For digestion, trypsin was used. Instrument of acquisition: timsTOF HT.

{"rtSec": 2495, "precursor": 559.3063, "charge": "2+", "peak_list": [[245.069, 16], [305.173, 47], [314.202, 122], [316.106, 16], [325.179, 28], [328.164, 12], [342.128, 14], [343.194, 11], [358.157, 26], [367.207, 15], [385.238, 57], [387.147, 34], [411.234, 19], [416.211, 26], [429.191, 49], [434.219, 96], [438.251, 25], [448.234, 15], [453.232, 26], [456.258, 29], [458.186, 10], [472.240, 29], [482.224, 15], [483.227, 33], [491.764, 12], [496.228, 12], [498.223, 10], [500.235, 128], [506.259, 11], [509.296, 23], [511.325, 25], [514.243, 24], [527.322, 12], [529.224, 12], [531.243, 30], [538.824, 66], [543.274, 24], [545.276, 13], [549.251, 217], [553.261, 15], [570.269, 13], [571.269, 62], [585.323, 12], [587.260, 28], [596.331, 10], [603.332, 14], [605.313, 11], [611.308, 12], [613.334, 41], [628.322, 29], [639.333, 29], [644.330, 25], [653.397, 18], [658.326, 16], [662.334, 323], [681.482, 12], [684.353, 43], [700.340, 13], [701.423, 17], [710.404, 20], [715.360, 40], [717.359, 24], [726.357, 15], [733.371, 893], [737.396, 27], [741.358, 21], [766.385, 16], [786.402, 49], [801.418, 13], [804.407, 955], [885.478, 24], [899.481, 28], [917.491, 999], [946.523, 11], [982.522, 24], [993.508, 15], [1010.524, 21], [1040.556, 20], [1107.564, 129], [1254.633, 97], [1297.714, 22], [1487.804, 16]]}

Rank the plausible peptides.
SILAAIDEASK (prob. 99%)

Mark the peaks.
314.20: b3, 358.16: internal-IDE, 385.24: b4, 416.21: y4-H2O, 434.22: y4, 531.24: y5-H2O, 549.25: y5, 644.33: y6-H2O, 662.33: y6, 715.36: y7-H2O, 733.37: y7, 786.40: y8-H2O, 804.41: y8, 899.48: y9-H2O, 917.49: y9

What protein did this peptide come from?
Apolipoprotein A-I (APOA1, P18648), residues 250 to 260 (not unique: other genes encoding it, 3).

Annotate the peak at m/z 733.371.
mz=733.371; ion=y7; description=the last 7 residues (AIDEASK), charge 1+